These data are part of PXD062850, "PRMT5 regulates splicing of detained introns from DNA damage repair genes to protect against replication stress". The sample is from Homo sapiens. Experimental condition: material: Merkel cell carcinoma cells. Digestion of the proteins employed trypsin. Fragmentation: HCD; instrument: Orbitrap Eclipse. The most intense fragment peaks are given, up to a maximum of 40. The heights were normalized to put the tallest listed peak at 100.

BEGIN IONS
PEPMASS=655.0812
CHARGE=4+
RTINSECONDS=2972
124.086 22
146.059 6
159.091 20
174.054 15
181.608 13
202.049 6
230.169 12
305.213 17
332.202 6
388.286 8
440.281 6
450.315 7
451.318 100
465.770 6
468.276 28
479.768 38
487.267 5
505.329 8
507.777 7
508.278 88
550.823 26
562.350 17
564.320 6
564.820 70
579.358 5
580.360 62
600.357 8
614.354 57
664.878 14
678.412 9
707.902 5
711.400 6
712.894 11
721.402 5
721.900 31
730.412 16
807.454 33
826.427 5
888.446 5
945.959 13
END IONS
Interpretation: (tmtpro)-YPIEHGIITNW(diox)DDM(ox)EK(tmtpro), 0.85
Chemical formula: C104[13C]14H179N23[15N]4O37S
Mass error: -2.7 ppm
Cleavages seen: 10 of 15
Observed mass: 2616.296 Da
Order taken from the database: P2-I3, H5-I8, W11-D12
Peak annotations: y_1 = 451.318, y_2 = 580.360, b_8²⁺ = 614.354, b_4 = 807.454, b_10²⁺ = 721.900, b_1 = 468.276, immonium W = 159.091, y_2-H2O = 562.350, whole tag = 305.213, b_9²⁺ = 664.878, b_13²⁺ = 945.959, b_10-H2O²⁺ = 712.894, b_3 = 678.412, a_1 = 440.281, b_12²⁺ = 888.446